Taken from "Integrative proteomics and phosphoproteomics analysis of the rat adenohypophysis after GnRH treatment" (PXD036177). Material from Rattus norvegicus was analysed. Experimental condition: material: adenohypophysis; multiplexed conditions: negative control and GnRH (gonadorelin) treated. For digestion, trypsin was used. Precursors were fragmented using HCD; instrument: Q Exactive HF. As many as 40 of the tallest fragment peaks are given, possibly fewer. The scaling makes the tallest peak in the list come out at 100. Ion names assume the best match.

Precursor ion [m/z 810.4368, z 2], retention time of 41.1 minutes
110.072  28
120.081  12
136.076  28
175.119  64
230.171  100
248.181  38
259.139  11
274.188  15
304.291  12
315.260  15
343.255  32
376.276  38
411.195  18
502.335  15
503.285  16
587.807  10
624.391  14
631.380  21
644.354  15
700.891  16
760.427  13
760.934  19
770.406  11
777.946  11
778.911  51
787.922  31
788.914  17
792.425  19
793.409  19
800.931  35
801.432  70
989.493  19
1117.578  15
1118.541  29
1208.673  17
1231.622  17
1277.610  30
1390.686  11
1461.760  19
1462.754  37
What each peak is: {"175.119": "y1", "230.171": "tag ion", "259.139": "y2-17", "315.260": "a1", "343.255": "b1", "502.335": "y4", "503.285": "b2", "631.380": "y5", "760.427": "y6", "801.432": "precursor-18^2+", "989.493": "b7", "1117.578": "y10", "1118.541": "b8", "1231.622": "b9", "1277.610": "y11"}
Shortlist:
  (+229.16)-LC(+57.02)SQAAEELITR, probability 99%
Formula: C65[13C]4H119N18[15N]O23S
Monoisotopic mass: 1618.8551 Da
Precursor error: +2.4 ppm
Bond coverage: 7 of 11
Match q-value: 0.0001
Precursor neutral mass: 1618.859 Da
Residues whose order the peaks leave open: S3-A6, I10-T11